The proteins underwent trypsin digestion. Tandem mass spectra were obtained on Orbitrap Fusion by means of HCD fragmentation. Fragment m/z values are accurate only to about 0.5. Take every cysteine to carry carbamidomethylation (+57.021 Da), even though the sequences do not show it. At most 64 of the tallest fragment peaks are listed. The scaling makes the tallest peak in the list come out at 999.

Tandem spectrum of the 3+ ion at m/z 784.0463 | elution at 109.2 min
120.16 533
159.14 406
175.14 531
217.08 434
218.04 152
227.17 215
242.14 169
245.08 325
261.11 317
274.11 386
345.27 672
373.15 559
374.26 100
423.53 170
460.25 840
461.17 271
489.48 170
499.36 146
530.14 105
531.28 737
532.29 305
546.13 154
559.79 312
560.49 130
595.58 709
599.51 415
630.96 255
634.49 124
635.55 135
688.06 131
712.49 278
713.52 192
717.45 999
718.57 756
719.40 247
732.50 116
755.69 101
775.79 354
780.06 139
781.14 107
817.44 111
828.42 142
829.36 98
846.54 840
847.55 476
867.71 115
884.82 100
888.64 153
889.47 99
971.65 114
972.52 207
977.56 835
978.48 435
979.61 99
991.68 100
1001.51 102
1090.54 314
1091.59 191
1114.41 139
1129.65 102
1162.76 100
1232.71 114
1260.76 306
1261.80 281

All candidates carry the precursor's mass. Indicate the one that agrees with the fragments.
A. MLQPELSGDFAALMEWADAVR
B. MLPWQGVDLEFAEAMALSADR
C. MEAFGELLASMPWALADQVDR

MLQPELSGDFAALMEWADAVR, listed as A. The b and y ion matches total 19 for A, 5 for B and 2 for C.

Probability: 0.99
Ion assignments:
120.16,immonium F
159.14,immonium W
175.14,y1
217.08,a2
227.17,b2-H2O
245.08,b2
274.11,y2
345.27,y3
373.15,b3
374.26,b3 isotope
460.25,y4
461.17,y4 isotope
489.48,y8++
531.28,y5
532.29,y5 isotope
546.13,y9++
559.79,b10++
595.58,b11++
599.51,b5
630.96,b12++
712.49,b6
717.45,y6
817.44,b15++
828.42,y7-H2O or a8
846.54,y7
847.55,y7 isotope
971.65,b9
977.56,y8
978.48,y8 isotope
1090.54,y9
1091.59,y9 isotope
1232.71,y11
1260.76,b12
1261.80,b12 isotope